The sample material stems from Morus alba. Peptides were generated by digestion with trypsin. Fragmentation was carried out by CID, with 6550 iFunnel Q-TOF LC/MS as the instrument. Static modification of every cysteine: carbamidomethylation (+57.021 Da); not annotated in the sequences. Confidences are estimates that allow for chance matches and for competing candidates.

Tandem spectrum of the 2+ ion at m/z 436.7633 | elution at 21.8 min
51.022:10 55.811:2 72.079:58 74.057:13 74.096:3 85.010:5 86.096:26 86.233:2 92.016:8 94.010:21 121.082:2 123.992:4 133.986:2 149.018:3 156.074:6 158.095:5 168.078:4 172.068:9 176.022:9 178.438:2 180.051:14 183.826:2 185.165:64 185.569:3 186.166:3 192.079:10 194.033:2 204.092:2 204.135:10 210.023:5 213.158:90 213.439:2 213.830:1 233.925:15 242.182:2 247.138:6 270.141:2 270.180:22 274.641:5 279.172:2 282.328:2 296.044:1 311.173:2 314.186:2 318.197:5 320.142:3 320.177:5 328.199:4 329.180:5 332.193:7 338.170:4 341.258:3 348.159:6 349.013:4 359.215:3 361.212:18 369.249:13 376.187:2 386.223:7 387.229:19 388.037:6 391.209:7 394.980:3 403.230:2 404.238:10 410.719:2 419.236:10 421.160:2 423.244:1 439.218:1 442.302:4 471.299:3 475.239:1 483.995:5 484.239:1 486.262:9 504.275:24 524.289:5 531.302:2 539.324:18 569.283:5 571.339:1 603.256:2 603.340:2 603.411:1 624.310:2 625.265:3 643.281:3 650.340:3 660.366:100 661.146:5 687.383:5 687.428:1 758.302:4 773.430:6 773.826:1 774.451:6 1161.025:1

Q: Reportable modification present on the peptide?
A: The answer is no.

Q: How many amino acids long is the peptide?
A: 9 residues in total.

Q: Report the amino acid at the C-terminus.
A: The residue is lysine (K).

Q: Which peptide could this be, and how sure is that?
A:
- VLGVTAQGK - secure, 99%

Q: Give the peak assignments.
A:
72.08 imm(V)
86.10 imm(L/I)
185.17 a2
204.14 y2
213.16 b2
242.18 a3
270.18 b3
329.18 internal GVTA
332.19 y3
369.25 b4
387.23 y8++
403.23 y4
486.26 y5-H2O
504.28 y5
603.34 y6
660.37 y7